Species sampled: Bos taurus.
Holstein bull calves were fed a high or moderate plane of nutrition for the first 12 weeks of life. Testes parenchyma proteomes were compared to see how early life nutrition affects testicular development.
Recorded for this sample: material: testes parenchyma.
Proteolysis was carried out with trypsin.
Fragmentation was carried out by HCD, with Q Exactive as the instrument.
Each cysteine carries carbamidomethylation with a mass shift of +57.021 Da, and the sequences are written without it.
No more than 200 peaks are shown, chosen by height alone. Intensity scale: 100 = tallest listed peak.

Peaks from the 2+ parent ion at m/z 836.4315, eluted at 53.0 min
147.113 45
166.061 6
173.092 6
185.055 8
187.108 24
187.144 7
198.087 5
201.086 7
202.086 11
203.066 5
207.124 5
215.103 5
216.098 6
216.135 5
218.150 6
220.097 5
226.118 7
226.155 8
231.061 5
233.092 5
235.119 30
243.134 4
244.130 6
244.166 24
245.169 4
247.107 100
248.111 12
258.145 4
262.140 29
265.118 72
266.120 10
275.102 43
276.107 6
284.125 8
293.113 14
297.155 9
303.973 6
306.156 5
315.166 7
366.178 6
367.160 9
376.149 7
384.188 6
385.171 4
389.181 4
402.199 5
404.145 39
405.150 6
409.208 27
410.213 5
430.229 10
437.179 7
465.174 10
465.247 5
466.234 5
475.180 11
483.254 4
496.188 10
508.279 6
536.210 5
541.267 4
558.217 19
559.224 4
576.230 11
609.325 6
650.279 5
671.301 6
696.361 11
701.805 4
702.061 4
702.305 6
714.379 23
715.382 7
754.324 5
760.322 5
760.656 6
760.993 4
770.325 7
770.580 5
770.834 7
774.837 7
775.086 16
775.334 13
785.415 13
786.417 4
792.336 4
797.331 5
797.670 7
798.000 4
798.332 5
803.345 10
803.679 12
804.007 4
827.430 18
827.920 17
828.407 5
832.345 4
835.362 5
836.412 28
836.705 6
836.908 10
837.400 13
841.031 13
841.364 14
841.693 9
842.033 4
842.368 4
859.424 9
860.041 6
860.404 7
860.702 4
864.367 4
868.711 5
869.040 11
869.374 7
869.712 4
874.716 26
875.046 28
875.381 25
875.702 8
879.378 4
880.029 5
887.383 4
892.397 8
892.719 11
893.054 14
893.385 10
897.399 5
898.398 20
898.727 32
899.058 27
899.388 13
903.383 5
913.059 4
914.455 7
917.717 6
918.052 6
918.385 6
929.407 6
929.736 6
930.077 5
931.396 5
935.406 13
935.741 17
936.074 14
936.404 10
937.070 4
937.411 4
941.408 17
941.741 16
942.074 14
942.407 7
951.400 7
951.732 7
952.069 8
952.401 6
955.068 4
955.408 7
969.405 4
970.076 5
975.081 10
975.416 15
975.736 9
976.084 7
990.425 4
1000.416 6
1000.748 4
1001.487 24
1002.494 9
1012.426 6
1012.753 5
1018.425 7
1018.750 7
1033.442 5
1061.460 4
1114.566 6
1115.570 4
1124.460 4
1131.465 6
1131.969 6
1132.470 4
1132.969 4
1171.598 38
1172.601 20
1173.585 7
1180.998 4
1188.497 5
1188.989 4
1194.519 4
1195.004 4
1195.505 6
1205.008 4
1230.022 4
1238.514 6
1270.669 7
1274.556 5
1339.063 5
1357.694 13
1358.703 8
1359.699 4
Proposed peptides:
1. QSVSVGLSEAPNGDIAK | 0.98
Formula: C70H118N20O27
Calculated monoisotopic mass: 1670.8475 Da
Share of listed intensity explained: 17%
Backbone bonds with an ion: 11 of 16
Ion assignments: [(147.113, "y1"), (1171.598, "y12"), (1001.487, "y10"), (714.379, "y7"), (1172.601, "y12 isotope"), (827.430, "parent-H2O++"), (827.920, "parent-NH3++"), (1357.694, "y14"), (785.415, "y8"), (696.361, "y7-H2O"), (297.155, "b3-H2O"), (1002.494, "y10 isotope"), (1358.703, "y14 isotope"), (315.166, "b3"), (715.382, "y7 isotope"), (914.455, "y9"), (1270.669, "y13"), (384.188, "b4-H2O"), (1114.566, "y11"), (216.098, "b2"), (218.150, "y2"), (402.199, "b4"), (198.087, "b2-H2O"), (786.417, "y8 isotope"), (385.171, "b4-NH3"), (541.267, "b6-NH3"), (1115.570, "y11 isotope"), (483.254, "b5-H2O"), (1359.699, "y14 2nd isotope")]